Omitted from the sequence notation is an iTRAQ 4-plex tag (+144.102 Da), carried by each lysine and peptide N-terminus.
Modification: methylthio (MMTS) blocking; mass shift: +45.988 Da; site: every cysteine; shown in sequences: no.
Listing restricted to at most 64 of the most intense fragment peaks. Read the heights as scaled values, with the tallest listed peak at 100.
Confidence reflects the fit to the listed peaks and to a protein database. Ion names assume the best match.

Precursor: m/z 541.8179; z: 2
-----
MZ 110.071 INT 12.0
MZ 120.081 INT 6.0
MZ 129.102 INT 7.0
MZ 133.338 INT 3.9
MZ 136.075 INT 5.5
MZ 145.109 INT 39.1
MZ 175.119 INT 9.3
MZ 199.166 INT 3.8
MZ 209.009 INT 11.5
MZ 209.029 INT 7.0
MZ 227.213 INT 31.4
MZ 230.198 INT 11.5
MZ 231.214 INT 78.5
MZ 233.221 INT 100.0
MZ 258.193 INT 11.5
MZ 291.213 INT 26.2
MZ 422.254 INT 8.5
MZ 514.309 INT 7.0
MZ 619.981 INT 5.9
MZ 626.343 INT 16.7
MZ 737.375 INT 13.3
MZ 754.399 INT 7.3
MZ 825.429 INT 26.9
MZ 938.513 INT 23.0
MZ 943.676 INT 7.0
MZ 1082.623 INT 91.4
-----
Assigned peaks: 291.213 (y1 +K); 422.254 (y2 +M); 626.343 (y4 +GF); 754.399 (y5 +Q); 825.429 (y6 +A); 258.193 (b1 +L); 514.309 (b4 +AQG); 737.375 (y5-NH3); 230.198 (a1); 1082.623 (p); 120.081 (Imm-F); 145.109 (intact tag)
Top hit: LAQGFMK - high
Mods: only the fixed ones | Elemental formula: C44[13C]6H83N11[15N]2O11S | Explained intensity: 46% | Cleavages seen: 6 of 6 | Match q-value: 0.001

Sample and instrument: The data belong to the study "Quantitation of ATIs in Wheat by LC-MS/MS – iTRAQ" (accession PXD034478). Organisms in this study: Triticum aestivum and Triticum turgidum subsp. durum. Proteolytic enzyme: trypsin. Instrument: Q Exactive HF.